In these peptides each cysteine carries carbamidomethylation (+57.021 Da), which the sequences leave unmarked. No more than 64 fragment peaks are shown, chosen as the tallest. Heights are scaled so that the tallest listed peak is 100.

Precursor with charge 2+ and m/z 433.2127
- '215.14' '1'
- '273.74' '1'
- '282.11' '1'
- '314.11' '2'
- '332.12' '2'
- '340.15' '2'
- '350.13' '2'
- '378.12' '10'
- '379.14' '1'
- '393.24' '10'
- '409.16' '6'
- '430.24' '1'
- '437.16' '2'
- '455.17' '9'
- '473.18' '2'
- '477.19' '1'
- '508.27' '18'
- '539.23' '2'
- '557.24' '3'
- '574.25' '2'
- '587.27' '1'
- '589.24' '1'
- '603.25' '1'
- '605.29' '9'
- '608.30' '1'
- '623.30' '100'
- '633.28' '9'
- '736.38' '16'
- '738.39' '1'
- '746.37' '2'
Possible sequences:
1. ELDDFVK, 99%
Matched intensity: 81%
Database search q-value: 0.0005
Protein: Tropomyosin (PDIGIT_LOCUS14794, A0A9W4USX4)
Residues: 150-156
Organism: Periconia digitata
Precursor neutral mass: 864.411 Da
Order not shown by the fragments: F5-K7
Marked peaks: 393.24 (y3), 508.27 (y4), 623.30 (y5), 736.38 (y6), 473.18 (b4), 605.29 (y5-H2O), 340.15 (b3-H2O), 455.17 (b4-H2O), 215.14 (a2), 378.12 (DDF internal), 477.19 (DDFV internal)

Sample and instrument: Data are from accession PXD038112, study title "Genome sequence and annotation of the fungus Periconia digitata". Sample species: Periconia digitata. Experimental condition: strain: Y3 (CNCM I-4278); material: mycelium. The digest was prepared with trypsin. Source instrument: timsTOF Pro.